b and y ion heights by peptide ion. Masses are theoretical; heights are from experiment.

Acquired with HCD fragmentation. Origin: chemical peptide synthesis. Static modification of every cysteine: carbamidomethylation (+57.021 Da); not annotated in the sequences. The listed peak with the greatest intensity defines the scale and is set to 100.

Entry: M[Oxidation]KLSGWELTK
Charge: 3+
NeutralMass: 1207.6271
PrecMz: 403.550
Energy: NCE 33
| mz | I(rel) | Annotation |
| ----- | ----- | ----- |
| 147.113 | 90 | y1 |
| 195.114 | 3 | b3++ |
| 248.160 | 100 | y2 |
| 276.138 | 16 | b2 |
| 361.245 | 63 | y3 |
| 389.222 | 14 | b3 |
| 476.254 | 5 | b4 |
| 490.287 | 78 | y4 |
| 533.275 | 17 | b5 |
| 676.366 | 12 | y5 |
| 719.354 | 10 | b6 |
| 733.388 | 7 | y6 |
| 820.420 | 5 | y7 |
| 848.397 | 2 | b7 |

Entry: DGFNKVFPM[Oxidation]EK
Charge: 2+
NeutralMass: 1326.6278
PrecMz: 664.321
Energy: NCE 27
| mz | I(rel) | Annotation |
| ----- | ----- | ----- |
| 147.113 | 5 | y1 |
| 276.155 | 3 | y2 |
| 320.124 | 6 | b3 |
| 423.191 | 8 | y3 |
| 447.741 | 2 | y7++ |
| 504.763 | 31 | y8++ |
| 520.244 | 100 | y4 |
| 562.262 | 28 | b5 |
| 578.297 | 24 | y9++ |
| 606.808 | 14 | y10++ |
| 661.330 | 30 | b6 |
| 667.312 | 93 | y5 |
| 766.380 | 74 | y6 |
| 808.399 | 26 | b7 |
| 1008.518 | 21 | y8 |
| 1052.487 | 2 | b9 |
| 1181.530 | 2 | b10 |

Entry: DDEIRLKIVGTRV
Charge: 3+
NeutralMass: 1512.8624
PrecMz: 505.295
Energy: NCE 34
| mz | I(rel) | Annotation |
| ----- | ----- | ----- |
| 118.086 | 2 | y1 |
| 231.061 | 34 | b2 |
| 266.166 | 6 | y5++ |
| 274.187 | 1 | y2 |
| 315.148 | 2 | b5++ |
| 322.708 | 3 | y6++ |
| 360.104 | 15 | b3 |
| 375.235 | 5 | y3 |
| 386.756 | 2 | y7++ |
| 432.257 | 100 | y4 |
| 435.738 | 4 | b7++ |
| 492.280 | 27 | b8++ |
| 521.348 | 11 | y9++ |
| 531.325 | 81 | y5 |
| 541.814 | 4 | b9++ |
| 577.890 | 20 | y10++ |
| 629.289 | 7 | b5 |
| 642.411 | 21 | y11++ |
| 644.409 | 22 | y6 |
| 699.925 | 6 | y12++ |
| 742.373 | 5 | b6 |
| 772.504 | 2 | y7 |
| 870.468 | 20 | b7 |
| 983.552 | 2 | b8 |

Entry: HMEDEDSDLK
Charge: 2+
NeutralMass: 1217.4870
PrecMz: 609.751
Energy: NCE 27
| mz | I(rel) | Annotation |
| ----- | ----- | ----- |
| 147.113 | 40 | y1 |
| 260.197 | 90 | y2 |
| 269.107 | 67 | b2 |
| 462.256 | 20 | y4 |
| 513.176 | 7 | b4 |
| 577.283 | 27 | y5 |
| 642.219 | 10 | b5 |
| 706.325 | 13 | y6 |
| 757.246 | 29 | b6 |
| 821.352 | 15 | y7 |
| 950.395 | 62 | y8 |
| 959.305 | 100 | b8 |
| 1072.389 | 23 | b9 |
| 1081.435 | 65 | y9 |

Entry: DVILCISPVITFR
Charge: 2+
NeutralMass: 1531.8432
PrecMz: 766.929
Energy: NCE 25
| mz | I(rel) | Annotation |
| ----- | ----- | ----- |
| 175.119 | 2 | y1 |
| 215.103 | 34 | b2 |
| 322.187 | 4 | y2 |
| 328.187 | 82 | b3 |
| 423.235 | 17 | y3 |
| 441.271 | 29 | b4 |
| 536.319 | 5 | y4 |
| 546.797 | 14 | y9++ |
| 601.301 | 23 | b5 |
| 603.339 | 20 | y10++ |
| 659.881 | 9 | y11++ |
| 714.385 | 12 | b6 |
| 732.440 | 48 | y6 |
| 801.417 | 8 | b7 |
| 819.472 | 100 | y7 |
| 932.556 | 55 | y8 |
| 997.539 | 2 | b9 |
| 1092.587 | 75 | y9 |
| 1110.623 | 1 | b10 |
| 1205.671 | 35 | y10 |
| 1318.755 | 3 | y11 |

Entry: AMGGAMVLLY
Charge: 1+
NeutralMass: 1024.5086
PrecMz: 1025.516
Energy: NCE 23
| mz | I(rel) | Annotation |
| ----- | ----- | ----- |
| 295.165 | 2 | y2 |
| 317.128 | 2 | b4 |
| 388.165 | 5 | b5 |
| 507.318 | 3 | y4 |
| 519.205 | 22 | b6 |
| 618.274 | 68 | b7 |
| 638.358 | 6 | y5 |
| 731.358 | 97 | b8 |
| 823.438 | 4 | y8 |
| 844.442 | 100 | b9 |